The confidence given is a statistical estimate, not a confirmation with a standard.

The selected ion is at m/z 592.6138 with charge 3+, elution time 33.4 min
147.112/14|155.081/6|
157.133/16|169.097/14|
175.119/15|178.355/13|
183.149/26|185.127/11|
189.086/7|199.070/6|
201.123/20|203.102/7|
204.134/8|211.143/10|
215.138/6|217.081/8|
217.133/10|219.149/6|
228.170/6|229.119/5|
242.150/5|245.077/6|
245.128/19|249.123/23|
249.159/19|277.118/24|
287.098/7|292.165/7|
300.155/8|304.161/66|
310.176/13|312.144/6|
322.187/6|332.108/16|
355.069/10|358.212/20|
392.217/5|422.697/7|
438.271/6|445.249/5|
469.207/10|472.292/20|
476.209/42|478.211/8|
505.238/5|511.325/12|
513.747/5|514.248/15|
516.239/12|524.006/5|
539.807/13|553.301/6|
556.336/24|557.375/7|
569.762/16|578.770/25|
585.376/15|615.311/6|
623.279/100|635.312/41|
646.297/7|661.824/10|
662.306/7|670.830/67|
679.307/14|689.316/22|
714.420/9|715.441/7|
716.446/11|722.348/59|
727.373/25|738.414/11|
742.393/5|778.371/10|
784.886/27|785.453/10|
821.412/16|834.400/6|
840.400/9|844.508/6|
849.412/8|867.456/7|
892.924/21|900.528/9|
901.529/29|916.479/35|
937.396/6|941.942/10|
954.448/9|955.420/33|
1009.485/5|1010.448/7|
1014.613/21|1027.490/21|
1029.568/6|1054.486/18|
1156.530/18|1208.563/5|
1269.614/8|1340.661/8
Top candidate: FEYKN(deam)GSQVVFGDER
Reliability: fairly confident, 90%
Alternatives: FEYKNGSQ(deam)VVFGDER - doubtful, 5%
Too few site-determining ions to place the modification firmly.
Formula: C79H114N20O27 | Calculated monoisotopic mass: 1774.8162 Da | Share of listed intensity explained: 29% | Backbone bonds with an ion: 8 of 14 | Neutral mass: 1774.820 Da
Peak assignments (top candidate): 175.119 y1, 249.123 a2, 277.118 b2, 304.161 y2, 312.144 y5++, 469.207 b8-H2O++, 476.209 y4, 478.211 b8++, 623.279 y5, 722.348 y6, 821.412 y7, 937.396 b8-H2O, 955.420 b8, 1054.486 b9, 1208.563 y11

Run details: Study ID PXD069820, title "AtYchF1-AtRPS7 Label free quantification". Sample species: Arabidopsis thaliana. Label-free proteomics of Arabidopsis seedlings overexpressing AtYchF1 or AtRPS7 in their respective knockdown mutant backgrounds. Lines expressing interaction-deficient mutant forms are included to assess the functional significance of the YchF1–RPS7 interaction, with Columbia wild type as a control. Conditions of this sample: material: whole seedlings; time: 11 days old. Proteins were digested with trypsin. MS instrument: Orbitrap Fusion Lumos | fragmentation: HCD.